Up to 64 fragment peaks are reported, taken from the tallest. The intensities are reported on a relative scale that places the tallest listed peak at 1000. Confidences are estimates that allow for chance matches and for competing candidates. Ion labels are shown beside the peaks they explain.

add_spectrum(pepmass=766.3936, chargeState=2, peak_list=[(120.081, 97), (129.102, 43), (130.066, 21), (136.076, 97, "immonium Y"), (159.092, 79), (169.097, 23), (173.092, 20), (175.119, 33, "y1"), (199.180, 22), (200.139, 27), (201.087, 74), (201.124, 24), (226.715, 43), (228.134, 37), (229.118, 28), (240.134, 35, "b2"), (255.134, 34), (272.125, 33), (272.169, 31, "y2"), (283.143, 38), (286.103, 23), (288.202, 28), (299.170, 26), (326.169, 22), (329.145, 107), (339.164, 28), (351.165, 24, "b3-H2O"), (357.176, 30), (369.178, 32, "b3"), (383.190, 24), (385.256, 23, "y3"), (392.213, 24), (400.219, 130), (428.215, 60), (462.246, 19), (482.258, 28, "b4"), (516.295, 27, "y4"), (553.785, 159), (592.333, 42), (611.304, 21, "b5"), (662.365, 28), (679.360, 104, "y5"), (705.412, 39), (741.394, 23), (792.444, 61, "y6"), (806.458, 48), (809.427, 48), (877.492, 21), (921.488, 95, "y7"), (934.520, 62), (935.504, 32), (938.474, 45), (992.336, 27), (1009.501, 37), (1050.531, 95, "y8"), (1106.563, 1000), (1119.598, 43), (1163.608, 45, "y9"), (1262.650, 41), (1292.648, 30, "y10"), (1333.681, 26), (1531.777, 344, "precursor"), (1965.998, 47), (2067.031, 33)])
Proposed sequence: (-17.03)-QKELEEIYMLPR
P(correct): 0.99
Molecular formula: C69H110N16O21S
Calculated mass: 1530.7752 Da
Matched intensity: 28%
Backbone bonds with an ion: 10 of 11
Observed mass: 1530.773 Da
Order not shown by the fragments: Q1-K2

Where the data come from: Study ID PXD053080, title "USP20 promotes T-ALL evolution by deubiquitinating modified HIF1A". Species sampled: Homo sapiens. Sample details: material: cell lysate immunoprecipitate; genotype: USP20-Flag overexpression; treatment: control IgG pull-down. For digestion, trypsin was used. Measured on Orbitrap Exploris 480. Fragment m/z values are singly charged equivalents where a charge could be assigned, and as recorded otherwise.